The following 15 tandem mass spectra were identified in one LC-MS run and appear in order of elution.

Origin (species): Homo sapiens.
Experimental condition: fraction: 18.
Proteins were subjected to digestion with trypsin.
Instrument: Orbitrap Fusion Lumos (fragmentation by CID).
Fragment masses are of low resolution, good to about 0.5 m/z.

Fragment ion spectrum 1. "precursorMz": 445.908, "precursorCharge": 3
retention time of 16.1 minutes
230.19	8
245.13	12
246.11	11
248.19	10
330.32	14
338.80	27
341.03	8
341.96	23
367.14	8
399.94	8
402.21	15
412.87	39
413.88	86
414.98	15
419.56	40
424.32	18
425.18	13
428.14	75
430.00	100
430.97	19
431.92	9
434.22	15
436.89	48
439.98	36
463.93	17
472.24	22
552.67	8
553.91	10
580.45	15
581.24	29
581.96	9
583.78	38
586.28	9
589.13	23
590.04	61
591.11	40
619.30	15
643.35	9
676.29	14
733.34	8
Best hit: (+229.16)-GAGGFGGGGGTRR
Posterior probability: 99%
Molecular formula: C52[13C]4H91N20[15N]O17
Calculated mass: 1334.7006 Da
Fragment ions: {"245.13": "y4(2+)", "472.24": "b4", "619.30": "b5 +F", "676.29": "b6 +G", "338.80": "b6(2+)", "733.34": "b7 +G", "367.14": "b7(2+)", "581.24": "b12(2+)", "439.98": "p-18(3+)"}

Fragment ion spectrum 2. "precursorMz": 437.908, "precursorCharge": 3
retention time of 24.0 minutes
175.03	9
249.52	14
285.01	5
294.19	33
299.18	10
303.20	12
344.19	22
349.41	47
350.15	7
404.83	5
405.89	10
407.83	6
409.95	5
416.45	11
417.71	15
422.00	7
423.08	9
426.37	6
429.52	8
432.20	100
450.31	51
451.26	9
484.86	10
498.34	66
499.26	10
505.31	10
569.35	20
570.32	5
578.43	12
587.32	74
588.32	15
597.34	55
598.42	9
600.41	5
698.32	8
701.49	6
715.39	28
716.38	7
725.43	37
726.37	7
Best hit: (+229.16)-NPGVQHFQR
Posterior probability: 99%
Molecular formula: C55[13C]4H91N18[15N]O15
Calculated mass: 1310.7047 Da
Fragment ions: {"175.03": "y1 +R", "303.20": "y2 +Q", "450.31": "y3 +F", "587.32": "y4 +H", "294.19": "y4(2+)", "715.39": "y5 +Q", "407.83": "y6(2+) +V", "484.86": "y8(2+) +PG", "344.19": "b1 +(+229.16)-N", "498.34": "b3 +PG", "597.34": "b4 +V", "299.18": "b4(2+)", "725.43": "b5 +Q", "505.31": "b7(2+) +HF", "569.35": "b8(2+) +Q", "698.32": "y5-17", "451.26": "y3 iso1", "499.26": "b3 iso1", "588.32": "y4 iso1", "598.42": "b4 iso1", "716.38": "y5 iso1", "726.37": "b5 iso1"}

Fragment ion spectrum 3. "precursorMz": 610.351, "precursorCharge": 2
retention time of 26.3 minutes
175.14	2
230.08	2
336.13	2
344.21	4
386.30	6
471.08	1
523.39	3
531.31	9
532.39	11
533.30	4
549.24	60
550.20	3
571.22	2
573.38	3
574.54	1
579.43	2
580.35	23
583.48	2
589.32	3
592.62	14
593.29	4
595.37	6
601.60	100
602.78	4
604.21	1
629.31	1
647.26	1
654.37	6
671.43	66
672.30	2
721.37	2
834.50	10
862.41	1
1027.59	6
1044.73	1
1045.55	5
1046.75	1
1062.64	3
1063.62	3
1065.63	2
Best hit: (+229.16)-RLGDSSLSR
Posterior probability: 99%
Molecular formula: C47[13C]4H91N16[15N]O17
Calculated mass: 1218.6883 Da
Fragment ions: {"175.14": "y1 +R", "549.24": "y5", "721.37": "y7 +GD", "834.50": "y8 +L", "386.30": "b1 +(+229.16)-R", "671.43": "b4 +LGD", "1045.55": "b8", "523.39": "b8(2+)", "531.31": "y5-18", "532.39": "y5-17", "654.37": "b4-17", "1027.59": "b8-18", "601.60": "p-18(2+)", "533.30": "y5-17 iso1", "550.20": "y5 iso1", "672.30": "b4 iso1", "1046.75": "b8 iso1"}

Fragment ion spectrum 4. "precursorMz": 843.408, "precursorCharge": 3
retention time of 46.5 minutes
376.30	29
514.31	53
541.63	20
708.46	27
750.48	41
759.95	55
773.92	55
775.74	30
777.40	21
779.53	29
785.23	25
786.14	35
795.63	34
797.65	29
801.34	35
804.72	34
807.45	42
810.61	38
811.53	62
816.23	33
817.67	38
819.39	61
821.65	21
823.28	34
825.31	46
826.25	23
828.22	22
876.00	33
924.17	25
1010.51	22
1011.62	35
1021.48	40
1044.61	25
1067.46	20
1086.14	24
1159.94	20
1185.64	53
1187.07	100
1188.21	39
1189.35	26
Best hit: (+229.16)-QEC(+57.02)NC(+57.02)RPQESPYVSGMK(+229.16)
Posterior probability: 90%
Molecular formula: C99[13C]8H172N28[15N]2O34S3
Calculated mass: 2527.2023 Da
Fragment ions: {"376.30": "y1 +K(+229.16)", "750.48": "y5", "1010.51": "y7 +PY", "804.72": "y12(2+)", "1021.48": "y15(2+) +C(+57.02)NC(+57.02)", "1086.14": "y16(2+) +E", "759.95": "b10(2+)", "1011.62": "b15(2+)"}

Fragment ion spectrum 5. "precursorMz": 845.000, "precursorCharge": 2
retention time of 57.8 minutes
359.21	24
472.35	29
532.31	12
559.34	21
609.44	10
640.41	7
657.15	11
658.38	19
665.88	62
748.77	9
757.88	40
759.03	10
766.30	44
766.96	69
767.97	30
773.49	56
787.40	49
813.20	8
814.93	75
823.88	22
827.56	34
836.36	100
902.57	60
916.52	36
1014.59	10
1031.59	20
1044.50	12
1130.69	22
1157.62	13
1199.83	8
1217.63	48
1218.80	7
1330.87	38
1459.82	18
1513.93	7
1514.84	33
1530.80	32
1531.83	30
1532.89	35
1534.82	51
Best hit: (+229.16)-ELSVEEQIK(+229.16)R
Posterior probability: 99%
Molecular formula: C68[13C]8H131N17[15N]2O23
Calculated mass: 1687.9874 Da
Fragment ions: {"532.31": "y2 +K(+229.16)R", "773.49": "y4 +QI", "902.57": "y5 +E", "1031.59": "y6 +E", "1130.69": "y7 +V", "1217.63": "y8 +S", "609.44": "y8(2+)", "1330.87": "y9 +L", "665.88": "y9(2+)", "359.21": "b1 +(+229.16)-E", "472.35": "b2 +L", "559.34": "b3 +S", "658.38": "b4 +V", "787.40": "b5 +E", "916.52": "b6 +E", "1044.50": "b7 +Q", "1157.62": "b8 +I", "1514.84": "b9 +K(+229.16)", "757.88": "b9(2+)", "1014.59": "y6-17", "1199.83": "y8-18", "657.15": "y9-18(2+)", "640.41": "b4-18", "836.36": "p-18(2+)", "1218.80": "y8 iso1"}

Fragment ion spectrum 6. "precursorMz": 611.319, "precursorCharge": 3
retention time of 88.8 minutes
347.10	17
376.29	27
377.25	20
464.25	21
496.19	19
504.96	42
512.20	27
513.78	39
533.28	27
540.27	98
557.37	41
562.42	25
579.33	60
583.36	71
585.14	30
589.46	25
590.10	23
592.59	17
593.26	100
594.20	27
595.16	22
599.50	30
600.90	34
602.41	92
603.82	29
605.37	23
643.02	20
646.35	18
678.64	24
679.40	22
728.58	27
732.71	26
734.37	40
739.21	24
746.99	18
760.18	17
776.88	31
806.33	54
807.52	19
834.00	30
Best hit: (+229.16)-DLVPGDTVC(+57.02)LSVGDR
Posterior probability: 90%
Molecular formula: C74[13C]4H131N20[15N]O27S
Calculated mass: 1830.9349 Da
Fragment ions: {"347.10": "y3 +GDR", "533.28": "y5 +SV", "646.35": "y6 +L", "806.33": "y7 +C(+57.02)", "590.10": "y11(2+)", "557.37": "b3 +(+229.16)-DLV", "464.25": "b7(2+)", "513.78": "b8(2+) +V", "504.96": "b8-18(2+)", "734.37": "b12-18(2+)", "605.37": "p-18(3+)", "807.52": "y7 iso1"}

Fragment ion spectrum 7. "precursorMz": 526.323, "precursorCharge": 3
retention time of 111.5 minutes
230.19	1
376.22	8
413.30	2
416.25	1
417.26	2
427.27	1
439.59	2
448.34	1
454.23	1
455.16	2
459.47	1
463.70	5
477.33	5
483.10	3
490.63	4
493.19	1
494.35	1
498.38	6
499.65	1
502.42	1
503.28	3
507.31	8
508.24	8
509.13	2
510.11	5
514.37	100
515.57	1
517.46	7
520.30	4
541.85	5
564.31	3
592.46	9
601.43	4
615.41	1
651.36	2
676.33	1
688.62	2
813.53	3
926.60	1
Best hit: (+229.16)-ILLDELSSTK(+229.16)
Posterior probability: 90%
Molecular formula: C65[13C]8H127N13[15N]2O22
Calculated mass: 1575.9489 Da
Fragment ions: {"376.22": "y1 +K(+229.16)", "477.33": "y2 +T", "564.31": "y3 +S", "651.36": "y4 +S", "813.53": "b5", "926.60": "b6 +L", "463.70": "b6(2+)", "507.31": "b7(2+) +S", "601.43": "b9(2+) +ST", "498.38": "b7-18(2+)", "541.85": "b8-18(2+)", "592.46": "b9-18(2+)", "520.30": "p-18(3+)"}

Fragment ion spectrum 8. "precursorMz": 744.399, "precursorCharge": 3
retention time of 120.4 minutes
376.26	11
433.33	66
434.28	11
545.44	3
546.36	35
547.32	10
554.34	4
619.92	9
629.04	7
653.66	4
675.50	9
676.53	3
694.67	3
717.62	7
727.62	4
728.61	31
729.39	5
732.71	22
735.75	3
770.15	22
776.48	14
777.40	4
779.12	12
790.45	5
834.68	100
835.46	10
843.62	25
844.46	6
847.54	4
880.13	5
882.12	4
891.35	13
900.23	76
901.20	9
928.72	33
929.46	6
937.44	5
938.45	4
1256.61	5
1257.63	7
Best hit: (+229.16)-GQFLDFSTMQATELGK(+229.16)
Posterior probability: 99%
Molecular formula: C94[13C]8H161N21[15N]2O30S
Calculated mass: 2230.1710 Da
Fragment ions: {"376.26": "y1 +K(+229.16)", "433.33": "y2 +G", "546.36": "y3 +L", "776.48": "y5 +TE", "847.54": "y6 +A", "790.45": "b5", "937.44": "b6 +F", "1256.61": "b9 +STM", "629.04": "b9(2+)", "728.61": "b11(2+) +QA", "843.62": "b13(2+) +TE", "900.23": "b14(2+) +L", "928.72": "b15(2+) +G", "619.92": "b9-18(2+)", "675.50": "y4 or b4", "770.15": "b12-18(2+) or y12-18(2+)", "779.12": "y12(2+) or b12(2+)", "891.35": "b14-18(2+) or b14-17(2+)", "434.28": "y2 iso1", "547.32": "y3 iso1", "777.40": "y5 iso1", "938.45": "b6 iso1"}

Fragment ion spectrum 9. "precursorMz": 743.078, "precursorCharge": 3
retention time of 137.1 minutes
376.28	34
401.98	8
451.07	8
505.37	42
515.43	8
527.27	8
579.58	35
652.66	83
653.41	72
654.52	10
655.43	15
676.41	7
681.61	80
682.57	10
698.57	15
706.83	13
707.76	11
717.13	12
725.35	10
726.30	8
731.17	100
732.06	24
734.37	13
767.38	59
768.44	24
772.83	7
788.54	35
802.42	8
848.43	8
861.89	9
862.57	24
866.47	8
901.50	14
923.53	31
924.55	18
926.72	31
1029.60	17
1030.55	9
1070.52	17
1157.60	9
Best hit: (+229.16)-ALLQM(+15.99)VQQFGVDFEK(+229.16)
Posterior probability: 99%
Molecular formula: C96[13C]8H165N21[15N]2O28S
Calculated mass: 2226.2124 Da
Fragment ions: {"376.28": "y1 +K(+229.16)", "505.37": "y2 +E", "767.38": "y4 +DF", "866.47": "y5 +V", "923.53": "y6 +G", "1070.52": "y7 +F", "655.43": "b4", "802.42": "b5 +M(+15.99)", "401.98": "b5(2+)", "901.50": "b6 +V", "1029.60": "b7 +Q", "515.43": "b7(2+)", "1157.60": "b8 +Q", "579.58": "b8(2+)", "652.66": "b9(2+) +F", "681.61": "b10(2+) +G", "731.17": "b11(2+) +V", "788.54": "b12(2+) +D", "861.89": "b13(2+) +F", "926.72": "b14(2+) +E", "848.43": "y5-18", "768.44": "y4 iso1", "924.55": "y6 iso1", "1030.55": "b7 iso1"}

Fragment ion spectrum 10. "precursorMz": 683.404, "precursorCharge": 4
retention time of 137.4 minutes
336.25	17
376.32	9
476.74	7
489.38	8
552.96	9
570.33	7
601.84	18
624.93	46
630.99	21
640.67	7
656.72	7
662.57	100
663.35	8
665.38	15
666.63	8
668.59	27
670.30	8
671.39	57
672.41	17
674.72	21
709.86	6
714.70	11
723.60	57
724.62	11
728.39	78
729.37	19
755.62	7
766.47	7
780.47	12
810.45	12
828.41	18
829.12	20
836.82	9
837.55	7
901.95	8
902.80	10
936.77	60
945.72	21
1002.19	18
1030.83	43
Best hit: (+229.16)-LPSK(+229.16)PYSTLPIFSLGPSALQR
Posterior probability: 90%
Molecular formula: C122[13C]8H210N28[15N]2O33
Calculated mass: 2729.5886 Da
Fragment ions: {"671.39": "y6", "336.25": "y6(2+)", "728.39": "y7 +G", "723.60": "b9(2+)", "828.41": "b11(2+) +PI", "901.95": "b12(2+) +F", "945.72": "b13(2+) +S", "1002.19": "b14(2+) +L", "1030.83": "b15(2+) +G", "936.77": "b13-18(2+)", "672.41": "y6 iso1", "729.37": "y7 iso1"}

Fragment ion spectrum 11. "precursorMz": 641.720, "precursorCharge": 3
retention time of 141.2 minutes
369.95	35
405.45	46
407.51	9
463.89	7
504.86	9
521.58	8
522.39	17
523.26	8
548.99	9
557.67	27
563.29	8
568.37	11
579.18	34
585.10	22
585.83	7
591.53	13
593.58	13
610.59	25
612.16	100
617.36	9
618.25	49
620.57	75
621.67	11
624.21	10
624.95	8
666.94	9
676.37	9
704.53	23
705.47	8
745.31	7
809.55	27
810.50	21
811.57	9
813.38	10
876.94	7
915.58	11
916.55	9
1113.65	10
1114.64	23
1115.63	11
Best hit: (+229.16)-FLTLPPVLHLQLM(+15.99)R
Posterior probability: 90%
Molecular formula: C88[13C]4H152N21[15N]O20S
Calculated mass: 1922.1379 Da
Fragment ions: {"563.29": "y4", "676.37": "y5 +L", "813.38": "y6 +H", "463.89": "y7(2+) +L", "610.59": "y10(2+) +PPV", "666.94": "y11(2+) +L", "591.53": "b3 +(+229.16)-FLT", "704.53": "b4 +L", "745.31": "b11(2+)", "407.51": "y10(3+) or y6(2+)", "705.47": "b4 iso1"}

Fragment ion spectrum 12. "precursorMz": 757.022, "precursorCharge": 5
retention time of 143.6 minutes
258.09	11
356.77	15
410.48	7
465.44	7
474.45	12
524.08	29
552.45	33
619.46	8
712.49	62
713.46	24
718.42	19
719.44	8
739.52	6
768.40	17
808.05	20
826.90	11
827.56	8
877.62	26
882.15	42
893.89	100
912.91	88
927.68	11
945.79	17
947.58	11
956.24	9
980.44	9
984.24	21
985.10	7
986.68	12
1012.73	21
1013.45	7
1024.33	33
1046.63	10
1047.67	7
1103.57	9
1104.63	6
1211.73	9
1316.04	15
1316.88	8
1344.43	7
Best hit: (+229.16)-YIIVTQVGPGPQILDDPC(+57.02)AHLLGPDGLPK(+229.16)PAA
Posterior probability: 90%
Molecular formula: C167[13C]8H280N40[15N]2O48S
Calculated mass: 3780.0690 Da
Fragment ions: {"258.09": "y3 +PAA", "712.49": "y5 +PK(+229.16)", "356.77": "y5(2+)", "893.89": "y24(3+)", "945.79": "y26(3+) +VG", "619.46": "b3 +(+229.16)-YII", "718.42": "b4 +V", "410.48": "b5(2+) +T", "947.58": "b6 +Q", "474.45": "b6(2+)", "1046.63": "b7 +V", "1103.57": "b8 +G", "552.45": "b8(2+)", "1316.04": "b22(2+)", "1344.43": "b23(2+) +G", "980.44": "y8-17", "713.46": "y5 iso1", "719.44": "b4 iso1", "1047.67": "b7 iso1", "1104.63": "b8 iso1"}

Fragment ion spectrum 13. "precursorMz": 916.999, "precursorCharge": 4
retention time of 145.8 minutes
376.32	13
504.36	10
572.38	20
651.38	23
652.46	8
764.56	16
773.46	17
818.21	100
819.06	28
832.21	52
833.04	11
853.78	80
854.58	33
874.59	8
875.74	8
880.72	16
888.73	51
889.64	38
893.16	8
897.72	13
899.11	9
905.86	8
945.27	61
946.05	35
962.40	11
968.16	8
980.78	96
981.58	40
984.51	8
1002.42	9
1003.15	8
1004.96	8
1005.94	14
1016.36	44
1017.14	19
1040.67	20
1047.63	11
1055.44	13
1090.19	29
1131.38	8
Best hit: (+229.16)-EQGVLTGM(+15.99)NETSAVIIAAPQNFTPSVIFQK(+229.16)
Posterior probability: 90%
Molecular formula: C158[13C]8H268N38[15N]2O50S
Calculated mass: 3663.9588 Da
Fragment ions: {"376.32": "y1 +K(+229.16)", "504.36": "y2 +Q", "651.38": "y3 +F", "764.56": "y4 +I", "1047.63": "y7 +PSV", "818.21": "y12(2+)", "853.78": "y13(2+) +A", "1002.42": "y16(2+) +IIA", "888.73": "b15(2+)", "945.27": "b16(2+) +I", "980.78": "b17(2+) +A", "1016.36": "b18(2+) +A", "652.46": "y3 iso1"}

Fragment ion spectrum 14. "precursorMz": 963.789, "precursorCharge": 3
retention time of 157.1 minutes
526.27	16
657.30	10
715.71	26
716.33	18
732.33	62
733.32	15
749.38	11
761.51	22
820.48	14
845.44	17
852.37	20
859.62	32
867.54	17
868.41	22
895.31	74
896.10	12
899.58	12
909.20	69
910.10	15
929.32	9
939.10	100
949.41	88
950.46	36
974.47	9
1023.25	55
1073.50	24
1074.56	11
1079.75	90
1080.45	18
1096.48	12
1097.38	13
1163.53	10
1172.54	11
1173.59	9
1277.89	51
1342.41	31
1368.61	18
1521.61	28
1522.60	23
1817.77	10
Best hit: (+229.16)-WDFAAEPEDC(+57.02)APVVVELPEGIEMG
Posterior probability: 90%
Molecular formula: C126[13C]4H194N27[15N]O42S2
Calculated mass: 2888.3451 Da
Fragment ions: {"732.33": "y7", "845.44": "y8 +L", "974.47": "y9 +E", "1073.50": "y10 +V", "1172.54": "y11 +V", "1368.61": "y13 +PV", "749.38": "b4", "820.48": "b5 +A", "949.41": "b6 +E", "1521.61": "b11", "761.51": "b11(2+)", "859.62": "b13(2+) +PV", "909.20": "b14(2+) +V", "1023.25": "b16(2+) +VE", "1079.75": "b17(2+) +L", "1277.89": "b21(2+)", "1342.41": "b22(2+) +E", "733.32": "y7 iso1", "950.46": "b6 iso1", "1074.56": "y10 iso1", "1173.59": "y11 iso1", "1522.60": "b11 iso1"}

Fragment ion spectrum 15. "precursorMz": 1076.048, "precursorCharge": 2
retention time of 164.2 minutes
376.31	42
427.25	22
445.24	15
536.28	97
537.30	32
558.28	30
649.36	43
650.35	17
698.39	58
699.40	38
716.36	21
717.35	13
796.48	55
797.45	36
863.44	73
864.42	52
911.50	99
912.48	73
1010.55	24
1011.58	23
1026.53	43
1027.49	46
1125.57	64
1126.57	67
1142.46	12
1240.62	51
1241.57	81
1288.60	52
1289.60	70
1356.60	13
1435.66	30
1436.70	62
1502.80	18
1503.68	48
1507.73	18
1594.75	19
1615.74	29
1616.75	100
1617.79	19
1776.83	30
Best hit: (+42.01)-STTLLSAFYDVDFLC(+57.02)K(+229.16)
Posterior probability: 99%
Molecular formula: C96[13C]4H152N19[15N]O30S
Calculated mass: 2150.0808 Da
Fragment ions: {"376.31": "y1 +K(+229.16)", "536.28": "y2 +C(+57.02)", "649.36": "y3 +L", "796.48": "y4 +F", "911.50": "y5 +D", "1010.55": "y6 +V", "1125.57": "y7 +D", "1288.60": "y8 +Y", "1435.66": "y9 +F", "445.24": "b4", "558.28": "b5 +L", "716.36": "b7 +SA", "863.44": "b8 +F", "1026.53": "b9 +Y", "1240.62": "b11 +DV", "1502.80": "b13 +DF", "1615.74": "b14 +L", "427.25": "b4-18", "698.39": "b7-18", "537.30": "y2 iso1", "650.35": "y3 iso1", "717.35": "b7 iso1", "797.45": "y4 iso1", "864.42": "b8 iso1", "912.48": "y5 iso1"}